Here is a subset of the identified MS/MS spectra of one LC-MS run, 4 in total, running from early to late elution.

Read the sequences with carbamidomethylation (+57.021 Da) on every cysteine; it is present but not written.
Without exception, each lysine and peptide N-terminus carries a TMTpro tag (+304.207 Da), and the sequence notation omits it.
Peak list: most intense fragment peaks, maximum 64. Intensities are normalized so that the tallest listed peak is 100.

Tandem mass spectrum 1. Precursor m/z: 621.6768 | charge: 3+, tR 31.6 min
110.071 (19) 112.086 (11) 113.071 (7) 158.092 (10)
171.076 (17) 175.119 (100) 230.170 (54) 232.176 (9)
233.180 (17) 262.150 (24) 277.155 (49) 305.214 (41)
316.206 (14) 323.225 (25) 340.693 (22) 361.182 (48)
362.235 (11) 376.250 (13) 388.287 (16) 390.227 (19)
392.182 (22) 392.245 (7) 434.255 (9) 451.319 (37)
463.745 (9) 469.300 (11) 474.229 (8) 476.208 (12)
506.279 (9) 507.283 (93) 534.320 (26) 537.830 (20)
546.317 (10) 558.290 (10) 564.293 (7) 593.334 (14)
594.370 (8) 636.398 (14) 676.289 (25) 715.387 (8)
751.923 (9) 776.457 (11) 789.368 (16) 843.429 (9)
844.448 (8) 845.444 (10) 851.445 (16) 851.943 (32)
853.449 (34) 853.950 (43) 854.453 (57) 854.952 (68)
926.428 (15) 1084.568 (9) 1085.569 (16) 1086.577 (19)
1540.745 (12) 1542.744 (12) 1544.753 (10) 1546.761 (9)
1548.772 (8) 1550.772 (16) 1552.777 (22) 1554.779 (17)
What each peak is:
y1 175.119
y3 361.182
y4 476.208
y6 676.289
y7 789.368
y8 926.428
y10(2+) 715.387
b1 434.255
b3(2+) 469.300
b4(2+) 537.830
b5(2+) 594.370
b8(2+) 751.923
y1-17 158.092
immonium H 110.071
immonium R-17 112.086
intact tag 305.214
Sequence: EAKHIAEDADR
Probability correct: 99%
Alternatives: none

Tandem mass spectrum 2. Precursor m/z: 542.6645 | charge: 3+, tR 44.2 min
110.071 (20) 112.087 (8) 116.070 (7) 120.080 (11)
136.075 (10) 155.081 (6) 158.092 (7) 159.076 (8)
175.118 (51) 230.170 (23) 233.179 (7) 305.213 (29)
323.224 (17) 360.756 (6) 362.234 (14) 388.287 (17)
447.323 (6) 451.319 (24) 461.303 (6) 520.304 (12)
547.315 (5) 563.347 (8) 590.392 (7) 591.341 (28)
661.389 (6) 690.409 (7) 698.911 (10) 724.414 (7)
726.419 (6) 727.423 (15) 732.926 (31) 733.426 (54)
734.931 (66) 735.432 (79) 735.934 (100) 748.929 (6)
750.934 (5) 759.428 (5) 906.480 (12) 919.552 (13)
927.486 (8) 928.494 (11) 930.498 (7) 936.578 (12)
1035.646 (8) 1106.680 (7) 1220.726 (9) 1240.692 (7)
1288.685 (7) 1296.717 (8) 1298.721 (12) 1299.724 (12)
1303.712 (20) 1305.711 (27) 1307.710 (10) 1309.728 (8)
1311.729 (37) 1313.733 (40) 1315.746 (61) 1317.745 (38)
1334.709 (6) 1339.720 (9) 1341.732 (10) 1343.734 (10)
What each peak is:
y1 175.118
y3(2+) 360.756
y5 936.578
y6 1035.646
y7 1106.680
y8 1220.726
b2 520.304
b3 591.341
b4 690.409
b6 906.480
y1-17 158.092
y2-17 590.392
y5-17 919.552
b5-18 759.428
a3 563.347
immonium R-17 112.087
intact tag 305.213
Sequence: TNAVSEIKR
Probability correct: 99%
Alternatives: none

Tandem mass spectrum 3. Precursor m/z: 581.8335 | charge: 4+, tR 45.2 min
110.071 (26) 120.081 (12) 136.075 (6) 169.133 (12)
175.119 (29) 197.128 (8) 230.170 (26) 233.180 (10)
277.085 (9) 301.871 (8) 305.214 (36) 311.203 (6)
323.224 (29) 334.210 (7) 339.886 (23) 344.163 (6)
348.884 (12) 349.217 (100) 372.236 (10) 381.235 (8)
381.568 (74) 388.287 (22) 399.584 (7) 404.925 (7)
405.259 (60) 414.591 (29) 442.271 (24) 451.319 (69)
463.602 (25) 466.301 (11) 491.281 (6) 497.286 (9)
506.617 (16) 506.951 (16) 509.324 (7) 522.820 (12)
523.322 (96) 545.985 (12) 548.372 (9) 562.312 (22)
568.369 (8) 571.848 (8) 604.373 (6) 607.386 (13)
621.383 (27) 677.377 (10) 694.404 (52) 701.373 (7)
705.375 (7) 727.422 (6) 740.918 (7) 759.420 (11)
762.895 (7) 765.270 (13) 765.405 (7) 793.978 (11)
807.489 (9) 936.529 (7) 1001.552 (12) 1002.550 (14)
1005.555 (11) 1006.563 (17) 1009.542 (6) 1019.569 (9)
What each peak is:
y1 451.319
y3 694.404
y4 807.489
y5 936.529
b1 442.271
b3(2+) 466.301
b3(3+) 311.203
b4(2+) 523.322
b4(3+) 349.217
b5(2+) 571.848
b5(3+) 381.568
b6(2+) 621.383
b6(3+) 414.591
b7(3+) 463.602
b8(2+) 759.420
b8(3+) 506.617
y3-17 677.377
y6-64 1019.569
internal PV-28 169.133
internal PV 197.128
internal M[+15.9949]E 277.085
internal PVM[+15.9949] 344.163
internal GKN 604.373
immonium H 110.071
intact tag 305.214
b8(3+) 13C 506.951
Sequence: HGKNPVM[+15.9949]ELNEK
Probability correct: 99%
Alternatives: none

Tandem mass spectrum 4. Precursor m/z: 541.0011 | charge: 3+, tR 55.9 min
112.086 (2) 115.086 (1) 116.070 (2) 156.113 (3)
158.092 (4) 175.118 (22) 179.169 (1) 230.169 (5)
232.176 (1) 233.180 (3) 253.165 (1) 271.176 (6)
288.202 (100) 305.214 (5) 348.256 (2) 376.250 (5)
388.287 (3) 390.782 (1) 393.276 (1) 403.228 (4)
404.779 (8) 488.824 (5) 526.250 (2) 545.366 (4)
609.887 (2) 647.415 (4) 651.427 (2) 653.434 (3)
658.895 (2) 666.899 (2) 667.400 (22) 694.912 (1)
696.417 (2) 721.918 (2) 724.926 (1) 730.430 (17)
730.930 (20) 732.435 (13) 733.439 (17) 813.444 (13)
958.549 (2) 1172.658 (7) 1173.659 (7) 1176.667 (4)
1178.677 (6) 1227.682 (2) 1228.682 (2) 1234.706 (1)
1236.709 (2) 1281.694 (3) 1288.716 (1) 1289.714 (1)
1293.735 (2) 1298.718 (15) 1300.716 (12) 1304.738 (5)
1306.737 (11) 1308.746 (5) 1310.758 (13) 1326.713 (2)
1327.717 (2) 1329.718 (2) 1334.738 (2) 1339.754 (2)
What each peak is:
y1 175.118
y2 288.202
y3 403.228
y7 813.444
b1 376.250
b2(2+) 404.779
b4(2+) 488.824
b5(2+) 545.366
b6(2+) 609.887
b7(2+) 667.400
y1-17 158.092
y2-17 271.176
a1 348.256
internal PALED 526.250
immonium R-17 112.086
intact tag 305.214
Sequence: AKPALEDLR
Probability correct: 99%
Alternatives: none

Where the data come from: The sample material stems from Homo sapiens. Proteins were digested with trypsin. Note that the data were acquired on Orbitrap Exploris 480 with HCD fragmentation.